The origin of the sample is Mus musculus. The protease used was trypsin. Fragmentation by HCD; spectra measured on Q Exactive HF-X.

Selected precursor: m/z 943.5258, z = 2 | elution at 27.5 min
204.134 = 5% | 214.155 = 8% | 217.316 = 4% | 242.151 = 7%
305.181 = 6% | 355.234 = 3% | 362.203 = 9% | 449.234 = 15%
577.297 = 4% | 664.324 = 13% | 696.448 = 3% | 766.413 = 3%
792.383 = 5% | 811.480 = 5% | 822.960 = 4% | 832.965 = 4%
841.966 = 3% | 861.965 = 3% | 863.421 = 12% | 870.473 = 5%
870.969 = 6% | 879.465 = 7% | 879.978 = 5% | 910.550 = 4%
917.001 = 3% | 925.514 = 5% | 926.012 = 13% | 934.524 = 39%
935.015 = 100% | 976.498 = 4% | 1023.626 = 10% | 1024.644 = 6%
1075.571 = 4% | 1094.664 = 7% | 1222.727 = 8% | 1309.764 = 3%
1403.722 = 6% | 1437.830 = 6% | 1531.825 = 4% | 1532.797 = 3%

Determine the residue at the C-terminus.
K, lysine.

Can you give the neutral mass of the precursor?
1885.037 Da, which is the difference m/z − 1.00728 multiplied by 2.

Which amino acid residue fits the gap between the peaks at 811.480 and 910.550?
The separation is 99.070, consistent with valine (V) at residue mass 99.068.

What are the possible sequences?
QIIKGRDVIAQSQSGTGK
Reliability: 0.98

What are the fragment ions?
p-NH3++ = 935.015 | p-H2O++ = 934.524 | y5 = 449.234 | y7 = 664.324 | y9 = 863.421 | b9 = 1023.626 | y4 = 362.203 | a2 = 214.155 | b11 = 1222.727 | b2 = 242.151 | b10 = 1094.664 | y3 = 305.181 | y17-NH3++ = 870.969 | y14 = 1403.722 | b13 = 1437.830 | b7 = 811.480 | y2 = 204.134 | y8 = 792.383 | b17++ = 870.473 | y10 = 976.498 | y6 = 577.297 | y16++ = 822.960 | y15 = 1531.825 | b8 = 910.550 | y11 = 1075.571 | b16-H2O++ = 832.965 | b17-NH3++ = 861.965 | b16++ = 841.966 | b12 = 1309.764 | y15++ = 766.413 | b3 = 355.234 | b6 = 696.448

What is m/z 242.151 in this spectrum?
m/z 242.151 is identified as b2, representing the first 2 residues (QI), charge 1+.

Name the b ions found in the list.
b2, b3, b6, b7, b8, b9, b10, b11, b12, b13, b16 and b17.